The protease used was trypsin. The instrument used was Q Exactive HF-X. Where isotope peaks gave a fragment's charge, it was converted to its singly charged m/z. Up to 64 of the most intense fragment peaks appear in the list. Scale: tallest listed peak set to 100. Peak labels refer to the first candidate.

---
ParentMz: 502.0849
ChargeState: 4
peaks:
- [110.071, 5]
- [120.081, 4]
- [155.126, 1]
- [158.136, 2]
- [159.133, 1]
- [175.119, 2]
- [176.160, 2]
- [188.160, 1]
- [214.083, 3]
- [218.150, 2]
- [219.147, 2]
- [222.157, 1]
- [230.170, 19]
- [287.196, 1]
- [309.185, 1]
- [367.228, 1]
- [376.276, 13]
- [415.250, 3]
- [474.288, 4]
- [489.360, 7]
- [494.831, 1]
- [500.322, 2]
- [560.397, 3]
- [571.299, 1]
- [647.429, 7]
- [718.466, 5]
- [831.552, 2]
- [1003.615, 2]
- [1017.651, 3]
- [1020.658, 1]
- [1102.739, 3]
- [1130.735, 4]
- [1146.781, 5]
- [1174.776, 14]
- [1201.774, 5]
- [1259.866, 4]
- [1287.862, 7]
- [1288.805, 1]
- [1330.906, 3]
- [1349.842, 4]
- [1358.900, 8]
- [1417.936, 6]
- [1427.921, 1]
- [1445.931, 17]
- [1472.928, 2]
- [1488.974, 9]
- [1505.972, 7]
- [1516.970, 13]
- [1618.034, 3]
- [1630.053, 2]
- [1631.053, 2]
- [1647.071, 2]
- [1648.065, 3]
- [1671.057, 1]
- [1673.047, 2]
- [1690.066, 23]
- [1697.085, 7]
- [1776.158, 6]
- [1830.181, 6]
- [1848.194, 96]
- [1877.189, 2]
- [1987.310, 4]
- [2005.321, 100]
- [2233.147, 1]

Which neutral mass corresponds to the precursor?
2004.310 Da, calculated as (m/z − 1.00728) × 4.

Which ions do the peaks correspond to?
precursor (2005.321), tag ion (230.170), b7 (1445.931), b4 (1174.776), y1 (376.276), b8 (1516.970), a8 (1488.974), b6 (1358.900), y4 (647.429), y2 (489.360), b5 (1287.862), a7 (1417.936), y5 (718.466), a4 (1146.781), a5 (1259.866), y3 (560.397), a6 (1330.906), y6 (831.552), b9 isotope (1631.053), b9 (1630.053), b7-H2O (1427.921)

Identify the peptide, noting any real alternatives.
(+229.16)-TK(+229.16)K(+229.16)ELASALK(+229.16)
Probability: 99%

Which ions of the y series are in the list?
y1, y2, y3, y4, y5 and y6.

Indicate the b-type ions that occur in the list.
b4, b5, b6, b7, b8 and b9.